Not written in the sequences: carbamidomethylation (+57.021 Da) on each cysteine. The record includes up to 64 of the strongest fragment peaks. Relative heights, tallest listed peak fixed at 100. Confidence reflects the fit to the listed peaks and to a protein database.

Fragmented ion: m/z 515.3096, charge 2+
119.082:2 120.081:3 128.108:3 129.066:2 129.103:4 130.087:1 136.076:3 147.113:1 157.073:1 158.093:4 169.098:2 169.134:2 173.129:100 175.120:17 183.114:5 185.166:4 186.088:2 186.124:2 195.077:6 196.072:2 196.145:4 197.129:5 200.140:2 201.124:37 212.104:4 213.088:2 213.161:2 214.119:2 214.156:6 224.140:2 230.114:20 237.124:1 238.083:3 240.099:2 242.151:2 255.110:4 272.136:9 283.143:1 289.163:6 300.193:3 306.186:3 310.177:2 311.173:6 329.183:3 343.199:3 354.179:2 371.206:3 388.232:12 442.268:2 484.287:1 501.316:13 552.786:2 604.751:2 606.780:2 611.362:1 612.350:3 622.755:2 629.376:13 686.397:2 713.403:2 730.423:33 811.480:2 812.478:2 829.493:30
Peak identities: y1-NH3 (158.093) | a2 (173.129) | y1 (175.120) | b2-H2O (183.114) | int(IV-CO) (185.166) | int(VN-CO) (186.124) | b2 (201.124) | int(TQ-H2O) (212.104) | int(IV) (213.161) | int(VN) (214.119) | int(QI-CO) (214.156) | int(TQ) (230.114) | int(QI) (242.151) | y2-NH3 (272.136) | y2 (289.163) | b3 (300.193) | int(VTQ-H2O) (311.173) | int(VTQ) (329.183) | int(TQI) (343.199) | y3-NH3 (371.206) | y3 (388.232) | int(IVTQ) (442.268) | y4-NH3 (484.287) | y4 (501.316) | y5-NH3 (612.350) | y5 (629.376) | y6-NH3 (713.403) | y6 (730.423) | y7-H2O (811.480) | y7-H2O M+1 (812.478) | y7 (829.493)
Assignment: SIVTQIVNR
Assignment confidence: 99%
Other contenders: none close
Mods: none; Chemical formula: C44H80N14O14; Theoretical neutral mass: 1028.5978 Da; Error: +6.6 ppm; Intensity explained: 82%; Bonds covered: 7 of 8; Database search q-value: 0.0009; Source protein: Uncharacterized protein (MGAL_10B052869, A0A8B6GX65); Residues: 397-405; Taxon: Mytilus galloprovincialis; Precursor neutral mass: 1028.605 Da

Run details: The sample originates from Mytilus galloprovincialis. Marine mussels were exposed for 3 days to benzo[a]pyrene, fullerene (nC60) or mixtures of benzo[a]pyrene with 1 mg/L nC60, against a DMSO vehicle control, to study the interaction of the two contaminants. Label-free shotgun proteomics of digestive gland tissue (3 pooled mussels per replicate) was used alongside DNA damage biomarkers and chemical uptake measurements. Conditions of this sample: material: digestive gland. The peptides come from proteins digested with trypsin. The instrument used was LTQ Orbitrap Velos.